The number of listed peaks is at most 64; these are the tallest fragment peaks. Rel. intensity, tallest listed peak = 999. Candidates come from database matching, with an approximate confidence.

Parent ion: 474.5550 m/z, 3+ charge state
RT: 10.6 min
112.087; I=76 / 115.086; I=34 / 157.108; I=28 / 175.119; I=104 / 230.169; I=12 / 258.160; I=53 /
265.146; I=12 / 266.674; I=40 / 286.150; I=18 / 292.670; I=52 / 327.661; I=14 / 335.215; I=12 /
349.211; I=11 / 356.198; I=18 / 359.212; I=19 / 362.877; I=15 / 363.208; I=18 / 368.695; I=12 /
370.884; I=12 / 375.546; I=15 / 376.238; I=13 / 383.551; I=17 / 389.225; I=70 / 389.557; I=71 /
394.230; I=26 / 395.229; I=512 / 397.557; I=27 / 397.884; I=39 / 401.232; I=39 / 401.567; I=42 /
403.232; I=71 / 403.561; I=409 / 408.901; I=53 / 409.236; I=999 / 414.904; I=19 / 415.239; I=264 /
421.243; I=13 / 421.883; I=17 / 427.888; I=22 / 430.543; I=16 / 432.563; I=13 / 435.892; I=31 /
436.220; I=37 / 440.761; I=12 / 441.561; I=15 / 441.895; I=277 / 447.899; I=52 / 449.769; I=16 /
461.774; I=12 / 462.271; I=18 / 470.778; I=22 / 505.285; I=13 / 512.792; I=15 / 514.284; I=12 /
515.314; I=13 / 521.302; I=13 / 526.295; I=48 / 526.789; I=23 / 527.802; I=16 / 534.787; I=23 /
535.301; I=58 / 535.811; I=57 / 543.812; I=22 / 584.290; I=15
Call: [TMT6plex]-ERS[Phospho]LS[Phospho]RER (90%)
Matched intensity: 16% | Cleavages seen: 3 of 7 | Protein's organism: Danio rerio
Labelled peaks: 112.09 = R-17 immonium; 157.11 = y1-18; 175.12 = y1; 230.17 = intact tag; 258.16 = b2(2+); 265.15 = y4-98(2+); 286.15 = y2-18; 292.67 = b3-98(2+); 349.21 = b4-98(2+); 359.21 = b1; 441.90 = p-98(3+); 515.31 = b2

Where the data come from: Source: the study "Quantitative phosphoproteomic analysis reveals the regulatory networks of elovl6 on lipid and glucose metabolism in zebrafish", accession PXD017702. The sample under study is from Danio rerio. The peptides come from proteins digested with trypsin. The spectra come from Q Exactive Plus, and fragmentation was by HCD.